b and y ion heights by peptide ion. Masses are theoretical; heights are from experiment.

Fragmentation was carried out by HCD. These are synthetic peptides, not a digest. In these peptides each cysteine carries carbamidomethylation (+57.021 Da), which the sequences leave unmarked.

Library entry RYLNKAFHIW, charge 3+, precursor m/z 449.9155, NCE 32
(205.097 34%) y1
(318.181 10%) y2
(320.172 20%) b2
(373.719 8%) b6++
(433.256 30%) b3
(447.253 4%) b7++
(455.240 6%) y3
(515.783 100%) b8++
(547.299 22%) b4
(572.325 11%) b9++
(602.309 5%) y4
(673.346 6%) y5
(675.394 9%) b5
(746.431 5%) b6
(893.499 7%) b7

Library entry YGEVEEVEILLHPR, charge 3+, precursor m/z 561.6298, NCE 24
(175.119 1%) y1
(205.119 2%) y3++
(221.092 30%) b2
(261.661 2%) y4++
(272.172 17%) y2
(318.203 4%) y5++
(350.135 31%) b3
(374.745 6%) y6++
(409.231 22%) y3
(439.266 7%) y7++
(449.203 9%) b4
(488.801 10%) y8++
(522.315 20%) y4
(553.322 19%) y9++
(578.246 3%) b5
(617.843 60%) y10++
(635.399 19%) y5
(667.377 59%) y11++
(706.359 2%) b12++
(707.288 4%) b6
(731.899 49%) y12++
(748.483 9%) y6
(760.409 100%) y13++
(806.357 3%) b7
(877.525 9%) y7
(935.399 9%) b8
(976.594 4%) y8
(1048.483 6%) b9
(1105.636 2%) y9
(1161.567 2%) b10
(1234.679 1%) y10

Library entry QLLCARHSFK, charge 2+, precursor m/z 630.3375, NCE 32
(147.113 60%) y1
(242.150 46%) b2
(294.181 35%) y2
(355.234 20%) b3
(381.213 25%) y3
(440.235 21%) b7++
(453.224 14%) y7++
(483.751 19%) b8++
(509.766 32%) y8++
(518.272 15%) y4
(557.285 40%) b9++
(566.308 32%) y9++
(674.373 19%) y5
(742.403 9%) b6
(745.410 21%) y6
(879.462 10%) b7
(905.441 71%) y7
(966.494 12%) b8
(1018.525 100%) y8
(1113.562 11%) b9
(1131.609 11%) y9

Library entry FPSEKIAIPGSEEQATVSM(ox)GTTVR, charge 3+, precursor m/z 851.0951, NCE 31
(175.119 25%) y1
(245.128 8%) b2
(274.187 6%) y2
(332.160 4%) b3
(375.235 10%) y3
(384.189 6%) y7++
(461.203 10%) b4
(476.283 6%) y4
(533.304 27%) y5
(589.298 13%) b5
(628.830 6%) b12++
(680.340 17%) y6
(693.351 6%) b13++
(702.382 19%) b6
(756.354 4%) y14++
(757.380 6%) b14++
(767.372 88%) y7
(773.419 46%) b7
(792.899 8%) b15++
(833.391 25%) y16++
(843.423 4%) b16++
(866.440 33%) y8
(886.503 100%) b8
(967.488 54%) y9
(1038.525 37%) y10
(1166.583 13%) y11
(1256.652 6%) b12
(1295.626 6%) y12
(1385.695 6%) b13

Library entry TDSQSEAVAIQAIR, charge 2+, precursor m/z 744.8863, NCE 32
(175.119 16%) y1
(217.082 41%) b2
(288.203 7%) y2
(304.114 10%) b3
(359.240 16%) y3
(432.173 8%) b4
(487.299 33%) y4
(519.205 6%) b5
(600.383 33%) y5
(648.247 3%) b6
(671.420 100%) y6
(719.284 6%) b7
(770.488 63%) y7
(818.353 3%) b8
(841.525 80%) y8
(889.390 2%) b9
(970.568 48%) y9
(1057.600 92%) y10
(1185.659 8%) y11
(1272.691 8%) y12

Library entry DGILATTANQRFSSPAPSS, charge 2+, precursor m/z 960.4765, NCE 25
(193.082 2%) y2
(286.140 27%) b3
(290.135 100%) y3
(361.172 3%) y4
(399.224 12%) b4
(458.225 36%) y5
(470.261 11%) b5
(545.257 15%) y6
(571.309 5%) b6
(632.289 3%) y7
(672.356 1%) b7
(743.393 3%) b8
(761.368 2%) y15++
(779.357 3%) y8
(780.394 2%) b15++
(815.913 3%) b16++
(817.910 3%) y16++
(907.955 2%) b18++
(935.458 6%) y9
(985.495 1%) b10
(1063.517 4%) y10
(1141.596 4%) b11
(1177.560 12%) y11
(1248.597 9%) y12
(1288.664 4%) b12
(1349.644 8%) y13
(1375.696 5%) b13
(1450.692 5%) y14
(1462.729 6%) b14
(1521.729 1%) y15